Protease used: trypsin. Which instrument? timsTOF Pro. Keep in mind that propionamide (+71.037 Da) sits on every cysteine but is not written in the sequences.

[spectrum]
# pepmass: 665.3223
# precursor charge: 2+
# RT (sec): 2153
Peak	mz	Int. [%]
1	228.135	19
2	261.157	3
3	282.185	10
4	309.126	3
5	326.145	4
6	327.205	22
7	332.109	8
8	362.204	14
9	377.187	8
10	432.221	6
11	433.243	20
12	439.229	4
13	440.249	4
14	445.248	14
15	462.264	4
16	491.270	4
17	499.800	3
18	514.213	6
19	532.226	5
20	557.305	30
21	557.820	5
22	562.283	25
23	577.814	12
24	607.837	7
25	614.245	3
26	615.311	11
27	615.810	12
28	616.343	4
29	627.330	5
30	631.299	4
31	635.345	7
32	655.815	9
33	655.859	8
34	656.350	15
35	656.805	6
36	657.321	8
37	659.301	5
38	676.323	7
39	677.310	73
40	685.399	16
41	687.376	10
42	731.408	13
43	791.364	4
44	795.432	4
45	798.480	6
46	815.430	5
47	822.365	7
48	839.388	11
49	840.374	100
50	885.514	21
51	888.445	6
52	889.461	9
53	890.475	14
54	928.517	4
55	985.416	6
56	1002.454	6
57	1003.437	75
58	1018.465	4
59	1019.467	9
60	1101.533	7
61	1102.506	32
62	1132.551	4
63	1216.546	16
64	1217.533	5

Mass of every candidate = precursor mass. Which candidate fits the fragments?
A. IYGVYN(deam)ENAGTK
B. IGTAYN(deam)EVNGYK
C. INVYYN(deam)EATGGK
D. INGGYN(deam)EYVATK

Option C. Matched fragment ions of the b and y series: 3 for A, 1 for B, 11 for C and 3 for D.

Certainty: 0.99
Peak annotations:
mz,ion
228.135,b2
261.157,y3
327.205,b3
362.204,y4
433.243,y5
562.283,y6
656.805,precursor-NH3^2
659.301,y7-H2O
677.310,y7
822.365,y8-H2O
840.374,y8
1003.437,y9
1102.506,y10
1216.546,y11